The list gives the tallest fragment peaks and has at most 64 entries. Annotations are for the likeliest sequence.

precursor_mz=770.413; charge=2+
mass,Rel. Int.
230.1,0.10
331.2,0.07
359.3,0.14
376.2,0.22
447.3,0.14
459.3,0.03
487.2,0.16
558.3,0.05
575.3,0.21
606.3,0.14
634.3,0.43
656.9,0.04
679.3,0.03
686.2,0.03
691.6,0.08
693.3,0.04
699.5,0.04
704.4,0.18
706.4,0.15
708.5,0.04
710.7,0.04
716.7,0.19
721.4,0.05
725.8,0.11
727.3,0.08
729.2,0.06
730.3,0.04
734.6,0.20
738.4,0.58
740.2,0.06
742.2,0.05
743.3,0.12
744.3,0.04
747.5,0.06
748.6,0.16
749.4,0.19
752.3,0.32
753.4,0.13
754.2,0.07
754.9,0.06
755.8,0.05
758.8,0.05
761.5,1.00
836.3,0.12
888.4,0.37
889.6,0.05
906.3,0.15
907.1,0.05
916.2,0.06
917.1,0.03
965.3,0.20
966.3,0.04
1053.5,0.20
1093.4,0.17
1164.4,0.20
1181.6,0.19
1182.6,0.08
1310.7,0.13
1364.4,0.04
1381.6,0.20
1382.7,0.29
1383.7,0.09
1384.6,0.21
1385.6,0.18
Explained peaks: 761.5 = precursor-H2O^2+, 634.3 = b3, 888.4 = y5-H2O, 376.2 = y1, 575.3 = y3, 965.3 = b5, 1164.4 = b7, 1053.5 = y6, 1181.6 = y7, 704.4 = y4, 1093.4 = b6, 487.2 = b2, 447.3 = y2, 606.3 = a3, 359.3 = b1, 836.3 = b4, 1182.6 = y7 M+1, 331.2 = a1, 558.3 = y3-NH3, 966.3 = b5 M+1, 459.3 = a2
Interpretation: [TMT6plex]-EQFW[Oxidation]EQAK[TMT6plex]
Match probability: 0.90
Elemental formula: C65[13C]8H108N14[15N]2O20
Monoisotopic mass: 1538.8135 Da
Bonds covered: 7 of 7
Protein: Drebrin (Dbn1, Q9QXS6)
Location: 178-185
Observed mass: 1538.811 Da
Order not shown by the fragments: none

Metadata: The analysed material came from Mus musculus. Proteins were proteolysed with trypsin. MS instrument: Orbitrap Eclipse | fragmentation: CID. Fragment tolerance: 0.5 m/z.